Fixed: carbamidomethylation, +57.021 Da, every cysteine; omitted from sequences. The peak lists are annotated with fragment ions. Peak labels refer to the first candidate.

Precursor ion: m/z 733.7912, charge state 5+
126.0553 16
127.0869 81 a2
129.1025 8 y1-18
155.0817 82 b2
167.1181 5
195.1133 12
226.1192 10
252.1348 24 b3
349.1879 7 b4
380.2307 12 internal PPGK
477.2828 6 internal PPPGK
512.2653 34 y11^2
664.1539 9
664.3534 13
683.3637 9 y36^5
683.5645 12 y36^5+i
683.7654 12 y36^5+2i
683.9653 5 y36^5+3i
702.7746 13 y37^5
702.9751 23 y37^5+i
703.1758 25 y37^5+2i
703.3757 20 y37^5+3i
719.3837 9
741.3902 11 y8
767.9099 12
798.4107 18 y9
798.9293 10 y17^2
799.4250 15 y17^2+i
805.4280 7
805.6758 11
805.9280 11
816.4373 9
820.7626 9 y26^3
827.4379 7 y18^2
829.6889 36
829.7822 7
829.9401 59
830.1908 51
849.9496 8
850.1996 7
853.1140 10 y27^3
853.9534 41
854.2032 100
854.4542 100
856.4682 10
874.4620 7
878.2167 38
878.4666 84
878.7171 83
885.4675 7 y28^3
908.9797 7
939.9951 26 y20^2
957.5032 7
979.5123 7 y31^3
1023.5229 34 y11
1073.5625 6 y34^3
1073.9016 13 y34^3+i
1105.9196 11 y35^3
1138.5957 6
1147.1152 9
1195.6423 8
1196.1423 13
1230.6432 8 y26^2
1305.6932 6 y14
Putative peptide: GPPPPPGKPQGPPPQGGNKPQGPPPPGKPQGPPAQGGSK isolated at M+1
Reliability: fairly high, 90%
PTMs: none
Theoretical neutral mass: 3662.9070 Da
Share of listed intensity explained: 42%
Protein's organism: Homo sapiens
Neutral mass: 3663.920 Da (M+1 peak)
Order not shown by the fragments: G1-P2, P6-K8, P9-G11, P14-K19, P20-Q21, P26-K28, P29-Q30, P32-K39

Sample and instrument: The sample was obtained from Homo sapiens. Sample details: material: stimulated saliva; extract: LysC and trypsin digest; method: nano-LC C18 reversed phase, Q Exactive HF, top12 DDA HCD. The technique used to fragment the peptides was HCD.